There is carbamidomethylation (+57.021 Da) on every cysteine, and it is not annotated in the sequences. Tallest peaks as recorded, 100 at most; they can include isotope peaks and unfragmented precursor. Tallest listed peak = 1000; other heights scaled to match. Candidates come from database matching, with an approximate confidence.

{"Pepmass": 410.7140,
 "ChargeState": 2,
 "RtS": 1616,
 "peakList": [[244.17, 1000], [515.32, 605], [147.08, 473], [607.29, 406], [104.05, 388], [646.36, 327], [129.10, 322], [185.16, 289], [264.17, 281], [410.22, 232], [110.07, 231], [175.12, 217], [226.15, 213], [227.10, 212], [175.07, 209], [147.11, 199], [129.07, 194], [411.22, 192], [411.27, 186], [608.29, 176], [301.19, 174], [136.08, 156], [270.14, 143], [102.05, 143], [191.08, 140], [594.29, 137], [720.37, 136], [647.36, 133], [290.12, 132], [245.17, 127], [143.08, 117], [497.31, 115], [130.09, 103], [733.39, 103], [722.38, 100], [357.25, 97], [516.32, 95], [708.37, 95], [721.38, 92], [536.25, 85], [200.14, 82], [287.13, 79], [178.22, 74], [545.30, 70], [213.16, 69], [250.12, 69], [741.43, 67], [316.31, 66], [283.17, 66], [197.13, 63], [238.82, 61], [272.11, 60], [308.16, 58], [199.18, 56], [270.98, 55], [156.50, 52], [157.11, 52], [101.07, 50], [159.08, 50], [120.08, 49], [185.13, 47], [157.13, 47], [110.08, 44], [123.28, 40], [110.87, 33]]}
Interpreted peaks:
y1	147.11
y2	244.17
y3	357.25
y5	515.32
y6	646.36
y7	733.39
b2	175.07
y1-H2O	129.10
y1-NH3	130.09
y2-H2O	226.15
y5-H2O	497.31
a2	147.08
int(GT)	159.08
int(MGT-H2O)	272.11
int(MGT)	290.12
immonium M	104.05
y2 M+1	245.17
y5 M+1	516.32
y6 M+1	647.36
Candidate: SSMGTLPK
ID confidence: 99%
Modified residues: none
Elemental formula: C34H61N9O12S
Theoretical neutral mass: 819.4160 Da
Precursor error: -3.2 ppm
Cleavages seen: 6 of 7
From protein: Hydroxymethylglutaryl-CoA lyase, mitochondrial (HMGCL, P35914)
Protein positions: 24-31
Neutral mass: 819.413 Da
Peptide ends: one end was not made by the enzyme
Residues whose order the peaks leave open: G4-T5

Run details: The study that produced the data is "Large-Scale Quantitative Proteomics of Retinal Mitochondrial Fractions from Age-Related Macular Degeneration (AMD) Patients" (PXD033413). Organism of origin: Homo sapiens. Conditions of this sample: material: retinal pigment epithelium, organelle-enriched fraction; clinical group: early AMD (Minnesota Grading System stage 2). Protease for the digest: trypsin. Instrument = Orbitrap Fusion Lumos.